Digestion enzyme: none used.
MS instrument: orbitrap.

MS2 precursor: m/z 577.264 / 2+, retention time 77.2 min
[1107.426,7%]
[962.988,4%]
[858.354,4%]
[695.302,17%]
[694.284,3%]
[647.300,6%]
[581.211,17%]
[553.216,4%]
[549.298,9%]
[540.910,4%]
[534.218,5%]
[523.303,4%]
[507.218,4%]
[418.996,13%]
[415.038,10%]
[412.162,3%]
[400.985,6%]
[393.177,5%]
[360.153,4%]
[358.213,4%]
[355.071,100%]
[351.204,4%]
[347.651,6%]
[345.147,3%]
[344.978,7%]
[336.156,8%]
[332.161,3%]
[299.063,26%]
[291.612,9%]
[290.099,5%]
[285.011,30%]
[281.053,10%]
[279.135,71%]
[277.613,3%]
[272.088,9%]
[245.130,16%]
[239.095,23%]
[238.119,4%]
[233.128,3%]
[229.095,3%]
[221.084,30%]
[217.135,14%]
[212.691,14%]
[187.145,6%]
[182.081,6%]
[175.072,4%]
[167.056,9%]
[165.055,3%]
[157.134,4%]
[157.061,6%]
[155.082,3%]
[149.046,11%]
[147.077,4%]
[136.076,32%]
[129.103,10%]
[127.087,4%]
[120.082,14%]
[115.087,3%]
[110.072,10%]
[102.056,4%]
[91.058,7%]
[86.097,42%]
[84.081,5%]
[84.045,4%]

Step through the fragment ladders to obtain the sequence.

Converting the precursor at m/z 577.264 (2+) to neutral mass gives 1152.513 Da.

From the C-terminus, the y series, with water plus one proton (19.018) as its origin:
y1 182.081: +163.063 = Y
y2 279.135: +97.054 = P
y3 336.156: +57.021 = G
y4 393.177: +57.021 = G
y5 507.218: +114.041 = N
Spacing between the final y ion and MH+: 646.30 = residues left unassigned

We read the b series from the N-terminus, starting from a proton (1.007):
b2 175.072: +174.065 = perhaps A + C, or S + S (order unknown)
b3 290.099: +115.027 = D
b5 534.218: +244.119 = perhaps F + P, or L/I + M (order unknown)
b6 647.300: +113.082 = L/I

That gives [174.065 Da]D[244.119 Da]LNGGPY; these steps do not settle the rest. L stands for leucine or isoleucine, which have the same mass.

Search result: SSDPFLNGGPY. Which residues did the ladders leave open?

174.065 = SS (calculated 174.064)
244.119 = PF (calculated 244.121)
The whole peptide comes to 1152.509 Da, against 1152.513 measured.

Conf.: confident, 99%
Interpreted peaks: 86.097 = imm. L/I, 120.082 = imm. F, 136.076 = imm. Y, 147.077 = a2+, 157.061 = b2-H2O+, 175.072 = b2+, 182.081 = y1+, 229.095 = int. NGG, 272.088 = b3-H2O+, 279.135 = y2+, 290.099 = b3+, 336.156 = y3+, 358.213 = int. PFL, 360.153 = int. DPF, 393.177 = y4+, 507.218 = y5+, 534.218 = b5+, 647.300 = b6+